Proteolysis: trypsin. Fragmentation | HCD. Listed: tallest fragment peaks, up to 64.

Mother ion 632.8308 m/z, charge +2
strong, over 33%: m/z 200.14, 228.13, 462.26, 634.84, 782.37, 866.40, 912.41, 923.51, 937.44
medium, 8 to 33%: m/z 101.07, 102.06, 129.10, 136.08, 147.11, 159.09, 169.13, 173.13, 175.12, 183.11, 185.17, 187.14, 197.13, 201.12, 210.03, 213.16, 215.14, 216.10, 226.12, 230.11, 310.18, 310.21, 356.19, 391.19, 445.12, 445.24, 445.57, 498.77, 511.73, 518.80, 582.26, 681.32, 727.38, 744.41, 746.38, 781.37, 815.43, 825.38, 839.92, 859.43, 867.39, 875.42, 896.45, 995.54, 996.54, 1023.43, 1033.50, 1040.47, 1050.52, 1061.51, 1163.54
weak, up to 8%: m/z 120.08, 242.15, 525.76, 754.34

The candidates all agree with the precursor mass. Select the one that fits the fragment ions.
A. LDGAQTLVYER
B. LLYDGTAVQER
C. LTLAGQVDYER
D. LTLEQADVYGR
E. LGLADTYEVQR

C

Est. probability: 0.99
Fragment ions: 101.07 [imm(Q)] | 102.06 [imm(E)] | 136.08 [imm(Y)] | 175.12 [y1] | 187.14 [a2] | 197.13 [b2-H2O] | 215.14 [b2] | 242.15 [LAG internal] | 310.21 [b3-H2O] | 356.19 [AGQV internal] | 525.76 [y9²⁺] | 582.26 [y4] | 681.32 [y5] | 866.40 [y7] | 937.44 [y8] | 1033.50 [y9-NH3] | 1050.52 [y9]